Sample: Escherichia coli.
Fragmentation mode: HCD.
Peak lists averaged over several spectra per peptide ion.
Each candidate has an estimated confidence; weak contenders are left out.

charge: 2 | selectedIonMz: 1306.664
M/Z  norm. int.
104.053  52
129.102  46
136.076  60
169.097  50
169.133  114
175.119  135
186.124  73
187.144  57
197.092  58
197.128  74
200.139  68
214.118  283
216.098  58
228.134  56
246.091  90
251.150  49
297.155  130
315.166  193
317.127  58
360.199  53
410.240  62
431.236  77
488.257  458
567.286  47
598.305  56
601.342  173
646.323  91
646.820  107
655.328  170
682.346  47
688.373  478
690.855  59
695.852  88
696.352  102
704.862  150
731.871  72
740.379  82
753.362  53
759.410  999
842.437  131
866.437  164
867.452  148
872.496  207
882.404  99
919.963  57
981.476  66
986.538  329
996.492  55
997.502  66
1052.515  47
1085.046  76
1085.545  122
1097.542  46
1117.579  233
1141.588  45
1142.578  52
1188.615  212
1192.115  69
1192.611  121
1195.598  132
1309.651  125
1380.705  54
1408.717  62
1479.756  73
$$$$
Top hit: VNTIEERPGGAANVAM[Oxidation]NIASLGANAR
Reliability: confident
Modified residues: oxidation on M16 | Formula: C107H182N36O38S | Order taken from the database: V1-N2, I4-R7, P8-A12, N24-A25
Ions assigned: 175.119 (y1 +R) | 360.199 (y3 +NA) | 431.236 (y4 +A) | 488.257 (y5 +G) | 601.342 (y6 +L) | 688.373 (y7 +S) | 759.410 (y8 +A) | 872.496 (y9 +I) | 986.538 (y10 +N) | 214.118 (b2 +VN) | 315.166 (b3 +T) | 842.437 (b7) | 1195.598 (b12) | 1309.651 (b13 +N) | 655.328 (b13^2) | 1408.717 (b14 +V) | 704.862 (b14^2) | 1479.756 (b15 +A) | 740.379 (b15^2) | 197.092 (b2-NH3) | 297.155 (b3-H2O) | 410.240 (b4-H2O) | 646.323 (b13-H2O^2) | 646.820 (b13-NH3^2) | 695.852 (b14-H2O^2) | 696.352 (b14-NH3^2) | 731.871 (b15-NH3^2) | 186.124 (a2) | 1380.705 (a14) | 200.139 (int(NI-CO)) | 216.098 (int(NT)) | 228.134 (int(NI)) | 104.053 (immonium M)